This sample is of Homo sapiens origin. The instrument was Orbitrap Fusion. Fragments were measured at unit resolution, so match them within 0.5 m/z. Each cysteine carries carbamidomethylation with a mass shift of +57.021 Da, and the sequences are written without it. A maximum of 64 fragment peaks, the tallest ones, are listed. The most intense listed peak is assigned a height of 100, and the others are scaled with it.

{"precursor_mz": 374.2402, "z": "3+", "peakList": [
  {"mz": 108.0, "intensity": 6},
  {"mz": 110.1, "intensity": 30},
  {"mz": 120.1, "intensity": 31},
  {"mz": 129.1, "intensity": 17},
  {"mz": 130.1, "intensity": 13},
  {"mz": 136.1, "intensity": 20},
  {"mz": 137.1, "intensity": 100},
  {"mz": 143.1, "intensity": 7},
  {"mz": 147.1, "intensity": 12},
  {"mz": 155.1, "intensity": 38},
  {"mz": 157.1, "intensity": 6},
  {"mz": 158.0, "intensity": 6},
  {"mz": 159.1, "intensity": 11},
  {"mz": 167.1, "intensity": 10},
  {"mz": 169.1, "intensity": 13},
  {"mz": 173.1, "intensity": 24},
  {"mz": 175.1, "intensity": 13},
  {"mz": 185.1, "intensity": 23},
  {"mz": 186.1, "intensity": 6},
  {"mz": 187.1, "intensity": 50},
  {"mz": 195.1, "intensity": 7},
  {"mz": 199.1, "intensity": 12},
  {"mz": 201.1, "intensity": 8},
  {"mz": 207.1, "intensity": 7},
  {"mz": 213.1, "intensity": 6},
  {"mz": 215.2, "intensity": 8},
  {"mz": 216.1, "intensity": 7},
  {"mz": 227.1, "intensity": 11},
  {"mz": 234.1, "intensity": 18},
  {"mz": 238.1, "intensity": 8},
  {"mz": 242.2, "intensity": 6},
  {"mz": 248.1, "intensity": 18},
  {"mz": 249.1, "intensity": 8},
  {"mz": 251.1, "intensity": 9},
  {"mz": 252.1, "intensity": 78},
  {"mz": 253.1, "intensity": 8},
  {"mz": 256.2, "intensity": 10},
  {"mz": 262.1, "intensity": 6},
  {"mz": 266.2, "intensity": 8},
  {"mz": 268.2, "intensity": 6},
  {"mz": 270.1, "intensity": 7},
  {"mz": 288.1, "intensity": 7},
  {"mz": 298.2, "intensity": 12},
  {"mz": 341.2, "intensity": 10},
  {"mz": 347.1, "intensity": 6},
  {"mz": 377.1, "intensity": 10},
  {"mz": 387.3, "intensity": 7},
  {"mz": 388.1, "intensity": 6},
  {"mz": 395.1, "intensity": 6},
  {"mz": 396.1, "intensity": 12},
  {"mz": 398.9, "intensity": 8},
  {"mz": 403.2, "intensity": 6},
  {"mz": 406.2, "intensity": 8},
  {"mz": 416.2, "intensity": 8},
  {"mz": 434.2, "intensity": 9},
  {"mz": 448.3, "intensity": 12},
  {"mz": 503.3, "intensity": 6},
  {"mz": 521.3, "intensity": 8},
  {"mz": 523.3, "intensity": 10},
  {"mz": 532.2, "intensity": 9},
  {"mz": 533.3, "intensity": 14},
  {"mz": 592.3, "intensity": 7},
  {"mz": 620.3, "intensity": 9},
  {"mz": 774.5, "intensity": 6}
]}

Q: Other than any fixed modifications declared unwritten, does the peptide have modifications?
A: Yes, this peptide carries a heavy SILAC label on K2 and a heavy SILAC label on K11.

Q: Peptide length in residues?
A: Residue count: 11.

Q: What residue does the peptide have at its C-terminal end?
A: K = lysine.

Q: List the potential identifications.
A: IK[Label:13C(6)15N(2)]PPGPTAVPK[Label:13C(6)15N(2)] (95%)

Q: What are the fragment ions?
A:
m/z 137.1: y1-18
m/z 252.1: y2
m/z 155.1: y1
m/z 234.1: y2-18
m/z 523.3: y5
m/z 341.2: b7-18^2
m/z 620.3: y6
m/z 251.1: b5^2
m/z 262.1: y5^2
m/z 774.5: y8
m/z 347.1: b3

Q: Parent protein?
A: Sex comb on midleg-like protein 2 (SCML2, Q9UQR0), residues 286 to 296.

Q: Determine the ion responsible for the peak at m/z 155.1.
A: What appears at m/z 155.1 is y1, namely the last residue (K), charge 1+.